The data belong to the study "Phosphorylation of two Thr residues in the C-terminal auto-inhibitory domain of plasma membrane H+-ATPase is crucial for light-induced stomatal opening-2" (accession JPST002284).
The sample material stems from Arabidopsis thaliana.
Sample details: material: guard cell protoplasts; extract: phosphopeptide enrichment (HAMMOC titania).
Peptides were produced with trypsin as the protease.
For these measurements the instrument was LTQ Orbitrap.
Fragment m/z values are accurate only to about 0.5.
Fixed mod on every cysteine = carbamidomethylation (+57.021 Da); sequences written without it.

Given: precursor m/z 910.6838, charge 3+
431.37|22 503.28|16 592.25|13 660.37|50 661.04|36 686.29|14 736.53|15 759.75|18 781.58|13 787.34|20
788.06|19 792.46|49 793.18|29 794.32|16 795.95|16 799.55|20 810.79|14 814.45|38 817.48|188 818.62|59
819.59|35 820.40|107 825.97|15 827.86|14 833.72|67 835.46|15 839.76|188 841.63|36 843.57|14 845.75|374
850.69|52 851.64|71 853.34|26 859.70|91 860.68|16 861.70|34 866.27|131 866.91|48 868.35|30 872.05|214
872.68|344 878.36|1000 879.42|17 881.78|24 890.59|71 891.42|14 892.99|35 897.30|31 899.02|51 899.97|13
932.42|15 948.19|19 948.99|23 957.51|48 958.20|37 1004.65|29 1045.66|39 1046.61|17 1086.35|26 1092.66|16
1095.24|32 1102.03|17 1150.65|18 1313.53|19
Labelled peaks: 431.37 is y5 | 817.48 is y9 | 1045.66 is y11 +LD | 660.37 is y13++ +HH | 1095.24 is y21++ | 1313.53 is b13-H3PO4 | 850.69 is b16-H3PO4++ | 878.36 is precursor-H3PO4+++ | 818.62 is y9 iso1 | 1046.61 is y11 iso1
Rank 1: S(+79.97)STADTGGRES(+79.97)SDHHLDPSSDAAGGR (outside chance, 20%); alternatively S(+79.97)STADTGGRESS(+79.97)DHHLDPSSDAAGGR (outside chance, 15%); alternatively SS(+79.97)TADTGGRES(+79.97)SDHHLDPSSDAAGGR (outside chance, 15%); alternatively SS(+79.97)TADTGGRESS(+79.97)DHHLDPSSDAAGGR (outside chance, 10%)
Positional isomers that this scan does not fully resolve.
Precursor neutral mass: 2729.030 Da